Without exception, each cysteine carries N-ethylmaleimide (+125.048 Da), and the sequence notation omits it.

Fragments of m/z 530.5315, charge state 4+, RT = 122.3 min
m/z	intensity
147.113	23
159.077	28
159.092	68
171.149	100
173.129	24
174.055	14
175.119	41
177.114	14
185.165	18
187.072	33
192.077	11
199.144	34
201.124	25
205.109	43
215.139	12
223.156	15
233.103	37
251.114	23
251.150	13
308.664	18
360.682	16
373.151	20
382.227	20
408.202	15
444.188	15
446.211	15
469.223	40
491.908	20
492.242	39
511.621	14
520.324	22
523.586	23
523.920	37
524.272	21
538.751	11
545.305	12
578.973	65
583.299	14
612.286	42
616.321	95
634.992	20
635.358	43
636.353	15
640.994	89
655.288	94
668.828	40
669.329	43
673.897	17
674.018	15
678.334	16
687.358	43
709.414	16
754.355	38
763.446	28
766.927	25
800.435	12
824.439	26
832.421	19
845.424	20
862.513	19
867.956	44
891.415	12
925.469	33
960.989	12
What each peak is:
175.119: y1+ +R
520.324: y4+ +VFV
635.358: y5+ +D
763.446: y6+ +K
382.227: y6++
862.513: y7+ +V
673.897: y11++
709.414: y12++ +A
766.927: y13++ +D
511.621: y13+++
824.439: y14++ +D
867.956: y15++ +S
578.973: y15+++
925.469: y16++ +D
960.989: y17++ +A
640.994: y17+++
674.018: y18+++ +V
199.144: b2+ +VV
171.149: a2+
Likeliest peptide: VVADSDDANKEIVKDVFVR (secure)
Molecular formula: C92H151N25O32 | Mass error: +0.6 ppm | Matched intensity: 35% | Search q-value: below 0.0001 | Source protein: Cystinosin (Ctns, Q9VCR7) | Residues: 101-119 | Precursor neutral mass: 2118.097 Da

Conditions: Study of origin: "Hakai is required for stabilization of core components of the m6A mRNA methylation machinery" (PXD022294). Derived from Drosophila melanogaster. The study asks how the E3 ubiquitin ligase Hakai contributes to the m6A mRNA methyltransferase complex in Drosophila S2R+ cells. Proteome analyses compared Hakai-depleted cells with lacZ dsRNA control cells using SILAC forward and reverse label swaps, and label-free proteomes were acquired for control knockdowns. Digest: trypsin. Spectra were acquired by HCD fragmentation; the instrument was Q Exactive Plus.